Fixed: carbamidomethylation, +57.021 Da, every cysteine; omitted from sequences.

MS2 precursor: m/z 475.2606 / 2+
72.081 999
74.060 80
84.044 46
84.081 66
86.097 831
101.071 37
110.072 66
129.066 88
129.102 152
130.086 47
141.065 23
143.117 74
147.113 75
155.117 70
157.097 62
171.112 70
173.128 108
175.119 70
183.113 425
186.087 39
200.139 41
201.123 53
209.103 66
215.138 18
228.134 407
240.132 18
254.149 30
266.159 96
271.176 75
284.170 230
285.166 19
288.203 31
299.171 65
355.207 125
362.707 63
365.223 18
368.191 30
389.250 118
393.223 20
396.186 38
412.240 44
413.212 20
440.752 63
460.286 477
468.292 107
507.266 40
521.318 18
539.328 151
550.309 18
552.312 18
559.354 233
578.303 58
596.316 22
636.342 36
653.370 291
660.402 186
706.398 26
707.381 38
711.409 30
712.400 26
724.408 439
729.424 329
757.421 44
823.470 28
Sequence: [+26.0157]-GGISGYTLR
Certainty: 65%
Not ruled out: another sequence or form (confidence 35%)
Measured neutral mass: 948.507 Da
Fragment matches:
y1	175.119
y2	288.203
y3	389.250
y4	552.312
b1	84.044
b2	141.065
b3	254.149
y2-NH3	271.176
imm T	74.060
imm L/I	86.097

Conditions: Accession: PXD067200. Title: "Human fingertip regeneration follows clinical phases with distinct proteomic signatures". Sampled organism(s): Homo sapiens. Recorded for this sample: material: wound fluid; clinical group: fingertip amputation wound; treatment: silicone finger cap. enzyme=trypsin. Instrument: Q Exactive HF.